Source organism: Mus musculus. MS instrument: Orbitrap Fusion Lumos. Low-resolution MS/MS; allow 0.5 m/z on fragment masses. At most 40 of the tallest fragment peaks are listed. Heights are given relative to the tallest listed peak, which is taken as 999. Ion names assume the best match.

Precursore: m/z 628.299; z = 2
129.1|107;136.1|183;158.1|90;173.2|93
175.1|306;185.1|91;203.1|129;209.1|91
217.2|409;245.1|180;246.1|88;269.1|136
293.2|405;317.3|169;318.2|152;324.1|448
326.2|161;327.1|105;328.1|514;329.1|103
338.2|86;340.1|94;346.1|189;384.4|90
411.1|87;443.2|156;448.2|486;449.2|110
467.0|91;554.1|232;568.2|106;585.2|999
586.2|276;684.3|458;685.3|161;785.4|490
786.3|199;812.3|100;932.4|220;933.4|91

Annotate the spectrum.
y1 = 175.1, y2 = 246.1, y3 = 317.3, y4 = 448.2, y5 = 585.2, y5(2+) = 293.2, y6 = 684.3, y7 = 785.4, y8 = 932.4, y8(2+) = 467.0, b3 = 324.1, y1-17 = 158.1, y5-17 = 568.2, b2-18 = 209.1, b5-18 = 554.1, a4 = 443.2, y4+i = 449.2, y5+i = 586.2, y6+i = 685.3, y7+i = 786.3, y8+i = 933.4

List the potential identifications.
- (-nh3)-QDPFTVHMAAR (very strong, 99%)

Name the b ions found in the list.
b3.